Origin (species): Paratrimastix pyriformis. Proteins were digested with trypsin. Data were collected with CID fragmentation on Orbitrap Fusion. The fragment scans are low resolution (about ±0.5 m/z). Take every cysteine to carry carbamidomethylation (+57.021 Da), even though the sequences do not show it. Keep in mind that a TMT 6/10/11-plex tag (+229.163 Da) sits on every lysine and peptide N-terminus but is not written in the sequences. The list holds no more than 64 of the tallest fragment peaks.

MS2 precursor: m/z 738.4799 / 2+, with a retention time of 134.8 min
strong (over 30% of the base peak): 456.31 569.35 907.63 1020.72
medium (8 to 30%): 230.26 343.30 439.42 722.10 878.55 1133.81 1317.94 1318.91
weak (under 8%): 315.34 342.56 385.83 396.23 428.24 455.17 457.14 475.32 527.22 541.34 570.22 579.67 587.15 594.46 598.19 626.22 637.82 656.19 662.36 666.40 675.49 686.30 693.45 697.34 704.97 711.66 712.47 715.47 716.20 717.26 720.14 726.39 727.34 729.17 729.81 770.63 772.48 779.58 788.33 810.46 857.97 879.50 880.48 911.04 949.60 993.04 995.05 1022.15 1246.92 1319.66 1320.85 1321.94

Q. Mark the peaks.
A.
- 315.34: a1
- 343.30: b1
- 428.24: a2
- 439.42: b2-NH3 or y4-NH3
- 456.31: y4 or b2
- 527.22: y5
- 541.34: a3
- 569.35: b3
- 570.22: b3 M+1
- 666.40: b4
- 697.34: y7
- 779.58: b5
- 810.46: y8
- 878.55: b6
- 879.50: b6 M+1
- 907.63: y9
- 949.60: b7
- 1020.72: y10 or b8
- 1133.81: y11

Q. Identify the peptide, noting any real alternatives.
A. LLLPLVAAPPSR (confident)

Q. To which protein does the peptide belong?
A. Aladin (PAPYR_3242, A0ABQ8UN41), residues 130 to 141.

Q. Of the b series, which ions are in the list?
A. b1, b3, b4, b5, b6 and b7.

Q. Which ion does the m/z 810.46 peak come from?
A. At m/z 810.46 the ion is y8, which denotes the last 8 residues (LVAAPPSR), charge 1+.

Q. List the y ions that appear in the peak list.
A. y5, y7, y8, y9 and y11.